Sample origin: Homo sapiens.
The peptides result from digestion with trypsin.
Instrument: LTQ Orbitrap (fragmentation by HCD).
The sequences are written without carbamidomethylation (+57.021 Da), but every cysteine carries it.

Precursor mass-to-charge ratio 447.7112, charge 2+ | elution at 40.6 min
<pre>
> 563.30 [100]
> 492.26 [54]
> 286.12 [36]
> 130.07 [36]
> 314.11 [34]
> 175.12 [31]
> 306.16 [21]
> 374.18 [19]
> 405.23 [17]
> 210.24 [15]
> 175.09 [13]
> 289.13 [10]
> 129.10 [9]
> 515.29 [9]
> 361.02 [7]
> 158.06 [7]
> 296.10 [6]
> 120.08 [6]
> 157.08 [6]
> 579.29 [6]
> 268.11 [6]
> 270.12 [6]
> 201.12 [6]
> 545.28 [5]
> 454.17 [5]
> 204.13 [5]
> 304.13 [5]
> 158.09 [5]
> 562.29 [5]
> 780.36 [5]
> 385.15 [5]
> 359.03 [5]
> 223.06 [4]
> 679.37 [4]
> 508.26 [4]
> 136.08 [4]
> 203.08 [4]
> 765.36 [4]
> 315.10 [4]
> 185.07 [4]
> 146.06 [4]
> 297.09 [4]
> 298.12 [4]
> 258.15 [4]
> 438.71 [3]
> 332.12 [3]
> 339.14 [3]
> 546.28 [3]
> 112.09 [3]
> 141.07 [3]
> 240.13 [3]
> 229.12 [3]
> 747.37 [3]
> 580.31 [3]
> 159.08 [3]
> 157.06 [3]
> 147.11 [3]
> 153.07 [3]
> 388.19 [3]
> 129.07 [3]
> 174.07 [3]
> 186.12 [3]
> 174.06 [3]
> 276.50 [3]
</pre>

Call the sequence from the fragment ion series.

Precursor at m/z 447.7112 and 2+, hence neutral mass 893.408 Da.

y ions in order from the C-terminus, measured from water plus a proton (19.018):
y1 175.12: +156.10 = R
y2 306.16: +131.04 = M
y3 405.23: +99.07 = V
y4 492.26: +87.03 = S
y5 579.29: +87.03 = S
Delta mass, final y ion to intact peptide (MH+): 315.13 = a gap, perhaps E + W

These steps get as far as [315.13]SSVMR, leaving the gaps open.

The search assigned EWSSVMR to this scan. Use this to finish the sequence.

EW accounts for the 315.13 gap (calc. 315.122).
Calculated mass 893.407 Da; observed 893.408 Da.

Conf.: 0.99
Matched peaks: 112.09: immonium R-NH3, 158.09: y1-NH3, 175.12: y1, 289.13: y2-NH3, 298.12: b2-H2O, 306.16: y2, 374.18: y6-H2O(2+), 385.15: b3-H2O, 405.23: y3, 438.71: precursor-H2O(2+), 492.26: y4, 579.29: y5, 747.37: y6-H2O